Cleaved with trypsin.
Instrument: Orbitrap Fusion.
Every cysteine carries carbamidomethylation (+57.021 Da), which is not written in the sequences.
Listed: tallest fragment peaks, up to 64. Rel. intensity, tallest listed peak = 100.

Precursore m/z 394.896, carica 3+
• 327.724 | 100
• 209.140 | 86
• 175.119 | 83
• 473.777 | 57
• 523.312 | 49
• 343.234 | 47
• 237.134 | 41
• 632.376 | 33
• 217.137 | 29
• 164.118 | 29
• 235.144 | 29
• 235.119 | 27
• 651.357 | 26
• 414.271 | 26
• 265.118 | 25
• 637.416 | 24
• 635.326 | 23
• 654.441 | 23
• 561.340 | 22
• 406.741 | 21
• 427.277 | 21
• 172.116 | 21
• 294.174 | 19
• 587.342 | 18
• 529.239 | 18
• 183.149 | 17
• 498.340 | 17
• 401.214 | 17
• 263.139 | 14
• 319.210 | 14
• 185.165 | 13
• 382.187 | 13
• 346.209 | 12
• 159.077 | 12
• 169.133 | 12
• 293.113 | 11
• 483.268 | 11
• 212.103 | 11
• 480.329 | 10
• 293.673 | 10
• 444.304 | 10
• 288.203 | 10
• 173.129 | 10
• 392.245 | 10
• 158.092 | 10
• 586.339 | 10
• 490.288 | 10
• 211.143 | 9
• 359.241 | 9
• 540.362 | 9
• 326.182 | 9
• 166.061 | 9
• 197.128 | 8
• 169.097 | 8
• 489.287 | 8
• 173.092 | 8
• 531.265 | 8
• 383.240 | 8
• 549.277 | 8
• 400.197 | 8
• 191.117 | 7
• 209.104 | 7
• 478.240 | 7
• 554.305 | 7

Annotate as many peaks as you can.
y1-17 158.092 | y1 175.119 | PI-28 internal 183.149 | a2 209.140 | PI internal 211.143 | VY-28 internal 235.144 | b2 237.134 | VY internal 263.139 | YE-28 internal 265.118 | YE internal 293.113 | y5-17^2+ 319.210 | y5^2+ 327.724 | b3-18 382.187 | y6-18^2+ 383.240 | y6^2+ 392.245 | b3 400.197 | y3-17 427.277 | y3 444.304 | y7^2+ 473.777 | PIIR internal 480.329 | y8^2+ 523.312 | b4 529.239 | y4-17 540.362 | y5-17 637.416 | y5 654.441

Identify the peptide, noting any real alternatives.
HVYEPIIRR
Match confidence: 99%
Probable co-eluting peptide: GTAFAPVK/2 at m/z 395.73, with b2 159.077 | y3 343.234 | y4 414.271 | y5 561.340 | y6 632.376